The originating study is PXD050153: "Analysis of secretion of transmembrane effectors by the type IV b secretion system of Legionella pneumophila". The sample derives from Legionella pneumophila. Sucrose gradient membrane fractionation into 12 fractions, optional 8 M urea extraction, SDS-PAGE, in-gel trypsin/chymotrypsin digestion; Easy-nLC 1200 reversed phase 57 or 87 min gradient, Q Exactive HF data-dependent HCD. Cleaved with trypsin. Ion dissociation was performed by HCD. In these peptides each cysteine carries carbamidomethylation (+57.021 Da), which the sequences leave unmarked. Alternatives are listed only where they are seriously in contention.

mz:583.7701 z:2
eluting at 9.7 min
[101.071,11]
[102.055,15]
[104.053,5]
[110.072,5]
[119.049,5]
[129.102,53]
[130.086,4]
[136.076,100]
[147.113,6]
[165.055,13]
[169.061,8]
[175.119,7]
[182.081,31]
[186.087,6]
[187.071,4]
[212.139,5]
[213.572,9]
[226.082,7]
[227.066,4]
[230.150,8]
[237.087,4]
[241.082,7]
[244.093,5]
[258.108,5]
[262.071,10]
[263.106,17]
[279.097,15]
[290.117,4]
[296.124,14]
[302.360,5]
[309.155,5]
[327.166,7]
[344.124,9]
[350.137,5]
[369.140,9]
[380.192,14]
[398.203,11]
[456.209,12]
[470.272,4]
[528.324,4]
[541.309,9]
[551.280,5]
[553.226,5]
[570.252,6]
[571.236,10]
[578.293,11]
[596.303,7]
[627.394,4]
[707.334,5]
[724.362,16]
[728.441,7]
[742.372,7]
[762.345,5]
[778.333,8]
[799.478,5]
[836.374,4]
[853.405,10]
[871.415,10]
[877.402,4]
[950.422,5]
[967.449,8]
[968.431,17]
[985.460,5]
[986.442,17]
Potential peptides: {"EGTKPTQENY": "very strong, 99%"}
Modified residues: none
Molecular formula: C49H75N13O20
Share of listed intensity explained: 53%
Backbone bonds with an ion: 5 of 9
Order taken from the database: E1-G2, T3-T6
Annotated peaks:
* 182.081 = y1 +Y
* 296.124 = y2 +N
* 553.226 = y4 +QE
* 187.071 = b2 +EG
* 742.372 = b7
* 871.415 = b8 +E
* 985.460 = b9 +N
* 279.097 = y2-NH3
* 169.061 = b2-H2O
* 398.203 = b4-H2O
* 596.303 = b6-H2O
* 724.362 = b7-H2O
* 853.405 = b8-H2O
* 967.449 = b9-H2O
* 968.431 = b9-NH3
* 102.055 = a1
* 212.139 = int(TK-H2O)
* 226.082 = int(EN-H2O)
* 230.150 = int(TK)
* 244.093 = int(EN)
* 258.108 = int(QE)
* 309.155 = int(PTQ-H2O)
* 327.166 = int(PTQ)
* 456.209 = int(PTQE)
* 570.252 = int(PTQEN)
* 101.071 = Imm-Q
* 136.076 = Imm-Y